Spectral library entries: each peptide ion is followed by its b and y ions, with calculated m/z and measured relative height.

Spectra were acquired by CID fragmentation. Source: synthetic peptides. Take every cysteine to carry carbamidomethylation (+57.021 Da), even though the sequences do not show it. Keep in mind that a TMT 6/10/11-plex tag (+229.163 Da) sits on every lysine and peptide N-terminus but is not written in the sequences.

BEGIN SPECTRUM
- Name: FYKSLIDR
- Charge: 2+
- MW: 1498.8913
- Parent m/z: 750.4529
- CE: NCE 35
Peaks
290.146 Th, 2 = y2
377.239 Th, 8 = b1
403.230 Th, 1 = y3
480.806 Th, 1 = y6(2+)
492.800 Th, 5 = b4(2+)
516.314 Th, 2 = y4
540.302 Th, 4 = b2
549.342 Th, 13 = b5(2+)
562.337 Th, 5 = y7(2+)
603.346 Th, 7 = y5
605.884 Th, 17 = b6(2+)
663.397 Th, 100 = b7(2+)
897.560 Th, 7 = b3
960.604 Th, 5 = y6
984.592 Th, 3 = b4
1097.676 Th, 5 = b5
1123.667 Th, 9 = y7
1210.760 Th, 6 = b6
1325.787 Th, 88 = b7
END SPECTRUM

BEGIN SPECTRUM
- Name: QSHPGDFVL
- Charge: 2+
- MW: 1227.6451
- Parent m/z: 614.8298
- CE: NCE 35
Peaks
358.229 Th, 1 = b1
368.701 Th, 2 = b5(2+)
426.214 Th, 22 = b6(2+)
445.261 Th, 1 = b2
499.748 Th, 70 = b7(2+)
549.282 Th, 100 = b8(2+)
550.287 Th, 2 = y5
582.320 Th, 43 = b3
647.340 Th, 26 = y6
736.394 Th, 1 = b5
851.421 Th, 3 = b6
END SPECTRUM

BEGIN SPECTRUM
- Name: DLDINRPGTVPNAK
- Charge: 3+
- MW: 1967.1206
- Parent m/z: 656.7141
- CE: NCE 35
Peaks
329.708 Th, 6 = y4(2+)
345.197 Th, 14 = b1
376.276 Th, 10 = y1
429.766 Th, 2 = y6(2+)
447.313 Th, 10 = y2
458.281 Th, 4 = b2
478.772 Th, 33 = b6(2+)
506.803 Th, 3 = y8(2+)
555.809 Th, 1 = b8(2+)
561.356 Th, 5 = y3
573.308 Th, 92 = b3
584.854 Th, 4 = y9(2+)
606.333 Th, 8 = b9(2+)
641.875 Th, 63 = y10(2+)
658.409 Th, 2 = y4
686.392 Th, 6 = b4
698.417 Th, 100 = y11(2+)
704.393 Th, 3 = b11(2+)
755.931 Th, 12 = y12(2+)
757.477 Th, 5 = y5
761.415 Th, 5 = b12(2+)
796.933 Th, 2 = b13(2+)
800.435 Th, 6 = b5
812.473 Th, 40 = y13(2+)
858.525 Th, 1 = y6
915.546 Th, 1 = y7
956.536 Th, 2 = b6
1012.599 Th, 20 = y8
1282.743 Th, 1 = y10
1310.727 Th, 2 = b10
END SPECTRUM

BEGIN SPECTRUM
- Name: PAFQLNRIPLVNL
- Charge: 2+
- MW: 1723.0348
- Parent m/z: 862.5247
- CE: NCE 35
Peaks
345.213 Th, 6 = y3
526.335 Th, 10 = y9(2+)
528.811 Th, 26 = b7(2+)
555.350 Th, 20 = y5
585.353 Th, 16 = b8(2+)
633.880 Th, 11 = b9(2+)
668.434 Th, 6 = y6
673.387 Th, 18 = b4
690.422 Th, 49 = b10(2+)
699.417 Th, 2 = y12(2+)
739.956 Th, 100 = b11(2+)
786.471 Th, 12 = b5
796.977 Th, 62 = b12(2+)
824.535 Th, 10 = y7
900.514 Th, 6 = b6
938.578 Th, 10 = y8
1051.662 Th, 10 = y9
1056.615 Th, 13 = b7
1169.699 Th, 29 = b8
1379.836 Th, 9 = b10
1478.905 Th, 8 = b11
END SPECTRUM

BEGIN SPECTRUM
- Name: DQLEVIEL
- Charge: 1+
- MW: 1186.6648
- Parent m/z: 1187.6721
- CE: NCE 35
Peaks
345.197 Th, 4 = b1
473.256 Th, 12 = b2
586.340 Th, 18 = b3
715.382 Th, 81 = b4
814.451 Th, 100 = b5
927.535 Th, 83 = b6
1056.578 Th, 81 = b7
END SPECTRUM

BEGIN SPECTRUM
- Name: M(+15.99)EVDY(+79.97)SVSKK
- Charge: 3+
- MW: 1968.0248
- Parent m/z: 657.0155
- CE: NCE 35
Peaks
367.270 Th, 7 = y2(2+)
376.276 Th, 14 = y1
377.206 Th, 6 = b1
410.786 Th, 15 = y3(2+)
460.321 Th, 5 = y4(2+)
503.837 Th, 5 = y5(2+)
506.248 Th, 6 = b2
605.317 Th, 14 = b3
625.352 Th, 100 = y6(2+)
682.865 Th, 6 = y7(2+)
720.344 Th, 18 = b4
732.399 Th, 22 = y8(2+)
733.534 Th, 5 = y2
796.920 Th, 9 = y9(2+)
820.566 Th, 4 = y3
1050.405 Th, 1 = b6
1149.474 Th, 2 = b7
END SPECTRUM

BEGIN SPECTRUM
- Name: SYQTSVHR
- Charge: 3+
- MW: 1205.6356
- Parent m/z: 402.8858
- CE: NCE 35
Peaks
156.593 Th, 5 = y2(2+)
175.119 Th, 18 = y1
206.127 Th, 5 = y3(2+)
249.643 Th, 23 = y4(2+)
300.167 Th, 27 = y5(2+)
312.178 Th, 50 = y2
317.202 Th, 5 = b1
411.246 Th, 59 = y3
480.266 Th, 59 = b2
498.278 Th, 100 = y4
516.769 Th, 14 = b7(2+)
599.326 Th, 68 = y5
608.324 Th, 50 = b3
709.372 Th, 9 = b4
796.404 Th, 5 = b5
END SPECTRUM

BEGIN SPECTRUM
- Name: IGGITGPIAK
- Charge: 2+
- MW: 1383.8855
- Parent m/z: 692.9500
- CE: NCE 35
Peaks
343.254 Th, 35 = b1
400.276 Th, 19 = b2
457.297 Th, 42 = b3
560.397 Th, 7 = y3
570.381 Th, 61 = b4
657.450 Th, 46 = y4
671.429 Th, 59 = b5
714.471 Th, 71 = y5
728.450 Th, 31 = b6
815.519 Th, 95 = y6
825.503 Th, 4 = b7
928.603 Th, 14 = y7
985.624 Th, 22 = y8
1042.646 Th, 100 = y9
END SPECTRUM